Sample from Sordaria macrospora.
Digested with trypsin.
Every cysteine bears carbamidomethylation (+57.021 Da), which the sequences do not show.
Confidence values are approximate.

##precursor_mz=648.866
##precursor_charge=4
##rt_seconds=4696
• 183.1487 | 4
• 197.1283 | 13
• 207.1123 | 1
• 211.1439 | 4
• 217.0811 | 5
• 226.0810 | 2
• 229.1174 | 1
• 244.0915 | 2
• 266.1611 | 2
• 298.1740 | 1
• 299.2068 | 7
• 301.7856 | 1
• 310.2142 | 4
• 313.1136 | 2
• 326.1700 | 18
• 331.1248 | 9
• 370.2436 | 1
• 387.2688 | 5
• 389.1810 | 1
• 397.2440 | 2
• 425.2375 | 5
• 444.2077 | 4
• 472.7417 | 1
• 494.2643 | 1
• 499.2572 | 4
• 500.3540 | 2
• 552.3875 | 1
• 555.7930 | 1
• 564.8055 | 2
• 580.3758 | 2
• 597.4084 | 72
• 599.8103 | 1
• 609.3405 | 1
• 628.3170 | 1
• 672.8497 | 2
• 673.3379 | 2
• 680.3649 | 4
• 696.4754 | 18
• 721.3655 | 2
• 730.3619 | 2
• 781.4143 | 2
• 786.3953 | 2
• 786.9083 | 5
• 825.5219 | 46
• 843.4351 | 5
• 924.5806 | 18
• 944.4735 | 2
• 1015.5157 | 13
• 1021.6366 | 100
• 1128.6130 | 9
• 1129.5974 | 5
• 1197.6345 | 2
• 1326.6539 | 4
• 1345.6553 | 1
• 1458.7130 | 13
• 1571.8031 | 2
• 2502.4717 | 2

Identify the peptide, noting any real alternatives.
HKLTEAYTALSENLPVEVPIVIR
ID confidence: 99%

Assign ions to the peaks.
  387.27 y3 +VIR
  500.35 y4 +I
  597.41 y5 +P
  299.21 y5^2
  696.48 y6 +V
  825.52 y7 +E
  924.58 y8 +V
  1021.64 y9 +P
  266.16 b2 +HK
  609.34 b5 +LTE
  680.36 b6 +A
  843.44 b7 +Y
  944.47 b8 +T
  472.74 b8^2
  1015.52 b9 +A
  1128.61 b10 +L
  564.81 b10^2
  672.85 b12^2 +SE
  1458.71 b13 +N
  1571.80 b14 +L
  786.40 b14^2
  370.24 y3-NH3
  580.38 y5-NH3
  499.26 b9-H2O^2
  555.79 b10-H2O^2
  1197.63 b11-H2O
  599.81 b11-NH3^2
  1326.65 b12-H2O
  183.15 int. LP-CO
  197.13 int. PV
  211.14 int. LP
  217.08 int. SE
  226.08 int. EN-H2O
  229.12 int. VE
  244.09 int. EN
  310.21 int. LPV
  313.11 int. SEN-H2O
  326.17 int. PVE
  331.12 int. SEN
  425.24 int. PVEV
  444.21 int. LSEN